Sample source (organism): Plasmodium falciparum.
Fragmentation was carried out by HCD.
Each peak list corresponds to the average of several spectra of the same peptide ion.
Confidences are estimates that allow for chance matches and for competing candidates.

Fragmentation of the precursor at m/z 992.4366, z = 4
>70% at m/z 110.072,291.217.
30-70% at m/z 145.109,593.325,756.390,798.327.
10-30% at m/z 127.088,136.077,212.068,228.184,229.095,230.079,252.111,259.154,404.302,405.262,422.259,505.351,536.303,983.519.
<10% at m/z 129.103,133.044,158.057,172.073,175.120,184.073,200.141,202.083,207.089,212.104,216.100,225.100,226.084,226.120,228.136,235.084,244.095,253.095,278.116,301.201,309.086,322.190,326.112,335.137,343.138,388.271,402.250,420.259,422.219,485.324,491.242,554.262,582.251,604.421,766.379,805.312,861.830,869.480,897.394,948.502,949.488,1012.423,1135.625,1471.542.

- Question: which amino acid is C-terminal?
  K, lysine.

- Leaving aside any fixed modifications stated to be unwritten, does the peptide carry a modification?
  Yes (an iTRAQ 4-plex tag on the N-terminus, carbamidomethylation on C3 and an iTRAQ 4-plex tag on K31).

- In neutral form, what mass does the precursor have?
  Using (m/z − 1.00728) × 4, the mass is 3965.717 Da.

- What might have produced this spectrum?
    [iTRAQ4plex]-NYC[Carbamidomethyl]TDVDNDDDHNINDNINHNNNVNIYGNMK[iTRAQ4plex], probability 0.99

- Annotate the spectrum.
  291.217 y1
422.259 y2
536.303 y3
593.325 y4
756.390 y5
869.480 y6
983.519 y7
259.154 b1
422.219 b2
582.251 b3
798.327 b5
897.394 b6
1012.423 b7
1471.542 b11
861.830 b13^2
172.073 int GN
200.141 int NI-28
202.083 int DN-28
225.100 int DH-28
228.136 int NI
229.095 int NN
230.079 int DN
252.111 int HN
253.095 int DH
335.137 int YGN
343.138 int NNN
110.072 Imm-H
133.044 Imm-C(cam)
136.077 Imm-Y
145.109 whole tag

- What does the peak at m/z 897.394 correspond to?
  Identity of m/z 897.394: b6 - the first 6 residues (NYCTDV), charge 1+.